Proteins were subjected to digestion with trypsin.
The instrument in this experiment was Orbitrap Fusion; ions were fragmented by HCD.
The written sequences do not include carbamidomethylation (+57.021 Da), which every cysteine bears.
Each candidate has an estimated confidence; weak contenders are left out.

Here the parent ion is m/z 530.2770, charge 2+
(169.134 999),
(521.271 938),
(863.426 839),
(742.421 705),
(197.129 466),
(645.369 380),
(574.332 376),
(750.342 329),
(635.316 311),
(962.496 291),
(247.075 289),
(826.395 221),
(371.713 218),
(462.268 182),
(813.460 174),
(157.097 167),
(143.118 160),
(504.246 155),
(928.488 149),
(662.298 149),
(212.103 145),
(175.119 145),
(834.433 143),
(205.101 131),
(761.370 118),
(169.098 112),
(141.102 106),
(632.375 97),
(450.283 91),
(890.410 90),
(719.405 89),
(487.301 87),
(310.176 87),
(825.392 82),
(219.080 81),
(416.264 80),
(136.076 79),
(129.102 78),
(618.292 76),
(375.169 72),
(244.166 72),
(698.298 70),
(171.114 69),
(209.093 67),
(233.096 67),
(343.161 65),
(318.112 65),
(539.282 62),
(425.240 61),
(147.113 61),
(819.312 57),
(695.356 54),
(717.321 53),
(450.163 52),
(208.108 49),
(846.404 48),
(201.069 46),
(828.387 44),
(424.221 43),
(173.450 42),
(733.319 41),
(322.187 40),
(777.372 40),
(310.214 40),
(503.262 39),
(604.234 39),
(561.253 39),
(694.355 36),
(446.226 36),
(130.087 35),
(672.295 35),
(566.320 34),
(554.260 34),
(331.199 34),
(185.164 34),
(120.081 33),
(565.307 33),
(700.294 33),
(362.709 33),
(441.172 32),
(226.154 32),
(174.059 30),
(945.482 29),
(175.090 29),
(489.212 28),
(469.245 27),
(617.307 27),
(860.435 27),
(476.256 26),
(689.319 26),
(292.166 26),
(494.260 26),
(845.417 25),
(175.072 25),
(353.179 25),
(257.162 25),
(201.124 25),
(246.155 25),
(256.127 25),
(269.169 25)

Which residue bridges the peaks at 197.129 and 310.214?
For a gap of 113.085, the match is leucine or isoleucine (L/I), with residue mass 113.084.

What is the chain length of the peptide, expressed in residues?
9 residues in total.

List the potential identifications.
PVIDNPNYK (99%)

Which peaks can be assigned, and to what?
129.102 y1-H2O; 130.087 y1-NH3; 136.076 Imm-Y; 147.113 y1; 169.134 a2; 197.129 b2; 212.103 internal NP; 292.166 y2-H2O; 310.176 y2; 310.214 b3; 343.161 internal IDN; 375.169 internal PNY; 424.221 y3; 425.240 b4; 441.172 internal DNPN; 489.212 internal NPNY; 503.262 y4-H2O; 504.246 y4-NH3; 521.271 y4; 539.282 b5; 618.292 y5-NH3; 635.316 y5; 733.319 y6-NH3; 750.342 y6; 845.417 y7-H2O; 846.404 y7-NH3; 863.426 y7; 962.496 y8